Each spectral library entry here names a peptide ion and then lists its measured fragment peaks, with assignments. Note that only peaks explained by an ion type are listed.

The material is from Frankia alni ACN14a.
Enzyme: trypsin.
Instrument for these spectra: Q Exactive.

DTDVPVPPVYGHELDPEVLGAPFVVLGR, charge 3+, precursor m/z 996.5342
{217.082, 9} "b2"
{226.119, 4} "int(GAP)"
{227.103, 8} "int(PE)"
{229.117, 6} "int(LD)"
{232.141, 4} "y2"
{294.180, 8} "int(PVP)"
{314.098, 40} "b3-H2O"
{326.171, 7} "int(LDP)"
{332.109, 71} "b3"
{403.182, 15} "a4"
{431.177, 16} "b4"
{444.294, 4} "y4"
{528.229, 11} "b5"
{651.328, 6} "int(PPVYGH)"
{787.484, 38} "y7"
{858.526, 7} "y8"
{915.546, 42} "y9"
{990.521, 6} "precursor-H2O+++"
{1028.631, 23} "y10"
{1127.695, 7} "y11"
{1132.615, 6} "y21++"
{1172.146, 5} "y22-H2O++"
{1172.610, 13} "y22-NH3++"
{1181.144, 100} "y22++"
{1279.201, 17} "y24++"
{1353.792, 60} "y13"
{1468.817, 8} "y14"
{1581.909, 6} "y15"
{1710.952, 4} "y16"
{1905.039, 5} "y18"
Confidence: probable, 90%

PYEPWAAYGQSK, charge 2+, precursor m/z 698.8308
{101.072, 5} "immonium Q"
{129.102, 10} "y1-H2O"
{136.076, 24} "immonium Y"
{147.113, 4} "y1"
{158.092, 7} "int(GQ-CO)"
{159.092, 9} "immonium W"
{186.087, 5} "int(GQ)"
{233.129, 100} "a2"
{234.144, 5} "y2"
{261.123, 76} "b2"
{284.140, 9} "int(PW)"
{293.113, 8} "int(YE)"
{355.176, 11} "int(PWA)"
{390.166, 39} "b3"
{419.225, 23} "y4"
{426.213, 9} "int(PWAA)"
{504.252, 11} "y9++"
{582.288, 24} "y5"
{589.276, 5} "int(PWAAY)"
{653.326, 25} "y6"
{724.364, 32} "y7"
{910.446, 12} "y8"
{1007.495, 69} "y9"
{1118.528, 7} "y10-H2O"
{1136.539, 13} "y10"
{1299.601, 5} "y11"
Confidence: confident, 99%

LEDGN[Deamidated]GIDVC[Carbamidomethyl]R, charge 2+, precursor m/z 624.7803
{102.056, 10} "immonium E"
{158.093, 6} "y1-NH3"
{175.119, 33} "y1"
{215.139, 100} "a2"
{243.134, 46} "b2"
{335.150, 10} "y2"
{358.162, 8} "b3"
{434.220, 30} "y3"
{549.245, 30} "y4"
{662.331, 12} "y5"
{719.352, 46} "y6"
{834.376, 20} "y7"
{891.398, 39} "y8"
{1006.426, 64} "y9"
{1117.461, 8} "y10-H2O"
{1135.475, 8} "y10"
Confidence: confident, 99%